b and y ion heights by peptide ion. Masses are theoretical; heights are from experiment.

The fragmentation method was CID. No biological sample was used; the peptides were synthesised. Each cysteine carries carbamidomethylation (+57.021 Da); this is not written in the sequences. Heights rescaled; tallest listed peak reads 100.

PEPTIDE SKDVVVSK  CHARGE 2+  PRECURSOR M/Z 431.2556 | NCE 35
#1 715.398 6 <b7>
#2 646.377 100 <y6>
#3 628.366 11 <b6>
#4 531.350 21 <y5>
#5 529.298 6 <b5>
#6 387.740 12 <y7 2+>
#7 358.203 1 <b7 2+>
#8 333.213 10 <y3>
#9 331.161 9 <b3>
#10 314.687 4 <b6 2+>
#11 234.145 13 <y2>
#12 216.644 3 <y4 2+>
#13 216.134 24 <b2>
#14 147.113 5 <y1>

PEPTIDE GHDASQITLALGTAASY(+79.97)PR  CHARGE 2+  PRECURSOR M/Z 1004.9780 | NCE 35
#1 1814.868 7 <y17>
#2 1737.784 9 <b17>
#3 1699.841 10 <y16>
#4 1628.804 14 <y15>
#5 1541.772 3 <y14>
#6 1494.755 11 <b16>
#7 1413.714 29 <y13>
#8 1407.723 20 <b15>
#9 1336.686 24 <b14>
#10 1300.630 64 <y12>
#11 1265.648 19 <b13>
#12 1199.582 33 <y11>
#13 1164.601 20 <b12>
#14 1107.579 100 <b11>
#15 1086.498 80 <y10>
#16 1015.461 50 <y9>
#17 994.495 46 <b10>
#18 976.467 24 <y18 2+>
#19 923.458 58 <b9>
#20 917.922 5 <b18 2+>
#21 902.377 95 <y8>
#22 869.396 8 <b17 2+>
#23 850.424 7 <y16 2+>
#24 845.355 28 <y7>
#25 814.906 4 <y15 2+>
#26 810.374 22 <b8>
#27 747.881 4 <b16 2+>
#28 744.308 30 <y6>
#29 709.326 34 <b7>
#30 707.361 19 <y13 2+>
#31 704.365 3 <b15 2+>
#32 673.271 37 <y5>
#33 668.846 4 <b14 2+>
#34 650.818 1 <y12 2+>
#35 633.328 5 <b13 2+>
#36 602.233 27 <y4>
#37 600.295 2 <y11 2+>
#38 596.242 23 <b6>
#39 582.804 6 <b12 2+>
#40 554.293 2 <b11 2+>
#41 543.753 2 <y10 2+>
#42 515.201 17 <y3>
#43 508.234 2 <y9 2+>
#44 497.751 4 <b10 2+>
#45 468.184 7 <b5>
#46 462.233 3 <b9 2+>
#47 381.152 4 <b4>
#48 310.115 2 <b3>

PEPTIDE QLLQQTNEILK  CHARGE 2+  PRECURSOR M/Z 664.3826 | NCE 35
#1 1181.652 15 <b10>
#2 1086.615 46 <y9>
#3 1068.568 8 <b9>
#4 973.531 54 <y8>
#5 845.473 100 <y7>
#6 717.414 77 <y6>
#7 616.366 31 <y5>
#8 611.351 15 <b5>
#9 543.811 38 <y9 2+>
#10 502.324 15 <y4>
#11 487.269 31 <y8 2+>
#12 483.293 8 <b4>
#13 373.281 15 <y3>
#14 355.234 31 <b3>
#15 260.197 15 <y2>
#16 242.150 31 <b2>

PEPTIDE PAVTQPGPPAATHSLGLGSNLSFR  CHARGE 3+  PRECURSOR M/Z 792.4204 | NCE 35
#1 1150.621 3 <y11>
#2 1104.082 5 <y22 2+>
#3 1063.589 2 <y10>
#4 1054.548 13 <y21 2+>
#5 1004.024 1 <y20 2+>
#6 950.505 6 <y9>
#7 939.995 100 <y19 2+>
#8 893.484 2 <y8>
#9 891.468 5 <y18 2+>
#10 862.958 8 <y17 2+>
#11 780.400 8 <y7>
#12 765.905 1 <y15 2+>
#13 741.889 2 <b16 2+>
#14 730.386 2 <y14 2+>
#15 723.378 2 <y6>
#16 713.378 1 <b15 2+>
#17 694.868 1 <y13 2+>
#18 656.836 3 <b14 2+>
#19 644.344 2 <y12 2+>
#20 613.320 2 <b13 2+>
#21 497.272 8 <b5>
#22 369.213 1 <b4>
#23 268.166 2 <b3>